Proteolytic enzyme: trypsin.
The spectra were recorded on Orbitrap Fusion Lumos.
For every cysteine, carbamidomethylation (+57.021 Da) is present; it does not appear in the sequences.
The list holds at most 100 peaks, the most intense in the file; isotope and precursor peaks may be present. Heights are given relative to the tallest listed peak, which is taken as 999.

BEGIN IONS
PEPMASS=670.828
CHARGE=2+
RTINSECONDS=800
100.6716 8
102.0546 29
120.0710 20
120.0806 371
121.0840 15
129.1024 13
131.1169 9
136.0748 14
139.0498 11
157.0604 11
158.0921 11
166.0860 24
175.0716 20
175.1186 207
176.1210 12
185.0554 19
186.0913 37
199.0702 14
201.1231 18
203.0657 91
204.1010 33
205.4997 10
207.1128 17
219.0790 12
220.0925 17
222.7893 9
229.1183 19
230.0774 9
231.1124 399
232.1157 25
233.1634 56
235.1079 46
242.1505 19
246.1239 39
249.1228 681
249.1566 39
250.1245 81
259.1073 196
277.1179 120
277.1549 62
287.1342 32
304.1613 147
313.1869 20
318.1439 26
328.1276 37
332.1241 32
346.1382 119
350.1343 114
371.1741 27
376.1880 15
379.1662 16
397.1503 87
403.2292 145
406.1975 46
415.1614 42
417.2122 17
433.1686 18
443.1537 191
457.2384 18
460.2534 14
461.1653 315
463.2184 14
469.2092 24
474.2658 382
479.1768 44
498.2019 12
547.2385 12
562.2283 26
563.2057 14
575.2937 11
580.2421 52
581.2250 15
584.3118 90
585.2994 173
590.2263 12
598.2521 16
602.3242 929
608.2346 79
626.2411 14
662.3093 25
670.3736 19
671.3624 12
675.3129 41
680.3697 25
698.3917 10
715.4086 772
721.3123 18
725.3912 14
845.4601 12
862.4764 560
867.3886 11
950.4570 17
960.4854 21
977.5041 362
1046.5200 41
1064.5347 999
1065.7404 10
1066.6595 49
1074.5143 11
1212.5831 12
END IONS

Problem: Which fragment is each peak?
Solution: 175.1186 y_1+ +R, 304.1613 y_2+ +E, 403.2292 y_3+ +V, 474.2658 y_4+ +A, 602.3242 y_5+ +Q, 715.4086 y_6+ +I, 862.4764 y_7+ +F, 977.5041 y_8+ +D, 1064.5347 y_9+ +S, 277.1179 b_2+ +EF, 479.1768 b_4+ +SD, 626.2411 b_5+ +F, 867.3886 b_7+ +IQ, 158.0921 y_1-NH3+, 287.1342 y_2-NH3+, 457.2384 y_4-NH3+, 584.3118 y_5-H2O+, 585.2994 y_5-NH3+, 960.4854 y_8-NH3+, 1046.5200 y_9-H2O+, 259.1073 b_2-H2O+, 346.1382 b_3-H2O+, 461.1653 b_4-H2O+, 608.2346 b_5-H2O+, 721.3123 b_6-H2O+, 102.0546 a_1+, 249.1228 a_2+, 598.2521 a_5+, 662.3093 precursor-NH3++, 175.0716 int. SD-CO, 185.0554 int. SD-H2O, 201.1231 int. VE-CO, 203.0657 int. SD, 207.1128 int. FS-CO, 229.1183 int. VE, 235.1079 int. FS, 242.1505 int. IQ, 313.1869 int. IQA, 332.1241 int. FSD-H2O, 350.1343 int. FSD, 376.1880 int. DFI, 460.2534 int. FIQA, 463.2184 int. SDFI, 120.0806 imm. F, 121.0840 imm. F M+1, 176.1210 y_1+ M+1, 250.1245 a_2+ M+1

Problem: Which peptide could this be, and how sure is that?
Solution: EFSDFIQAVER - 99%

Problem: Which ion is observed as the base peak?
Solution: The signal at m/z 1064.5347 is annotated y_9+: the last 9 residues (SDFIQAVER), charge 1+.

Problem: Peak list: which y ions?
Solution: y1, y2, y3, y4, y5, y6, y7, y8 and y9.